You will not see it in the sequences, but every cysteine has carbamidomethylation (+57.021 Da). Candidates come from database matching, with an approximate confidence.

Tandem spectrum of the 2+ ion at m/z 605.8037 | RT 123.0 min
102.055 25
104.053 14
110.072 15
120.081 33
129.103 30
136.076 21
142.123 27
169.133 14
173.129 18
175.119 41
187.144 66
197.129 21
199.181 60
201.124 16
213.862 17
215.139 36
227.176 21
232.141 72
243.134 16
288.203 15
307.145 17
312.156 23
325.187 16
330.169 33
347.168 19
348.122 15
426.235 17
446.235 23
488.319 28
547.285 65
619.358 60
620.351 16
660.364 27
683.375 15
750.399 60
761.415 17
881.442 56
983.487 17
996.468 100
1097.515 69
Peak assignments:
996.468: y8
1097.515: y9
187.144: a2
619.358: y5
199.181: internal LL-CO
750.399: y6
881.442: y7
175.119: y1
215.139: b2
330.169: b3
488.319: y4
312.156: b3-H2O
227.176: internal LL
197.129: b2-H2O
173.129: internal SL-CO
201.124: internal SL
288.203: y2
348.122: internal TDM
104.053: immonium M
Possible sequences:
* ITDMMMSLLR - 0.99
Theoretical neutral mass: 1209.5920 Da | Precursor mass error: +0.7 ppm | Matched intensity: 59% | Bonds covered: 8 of 9 | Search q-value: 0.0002 | Observed mass: 1209.593 Da | Residues whose order the peaks leave open: S7-L8

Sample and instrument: Species: Dreissena rostriformis bugensis. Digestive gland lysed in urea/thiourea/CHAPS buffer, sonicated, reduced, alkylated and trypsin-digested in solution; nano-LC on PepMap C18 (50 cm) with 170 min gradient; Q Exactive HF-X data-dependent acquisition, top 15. The sample: material: digestive gland. Proteins were cut into peptides with trypsin. Run on Q Exactive HF-X.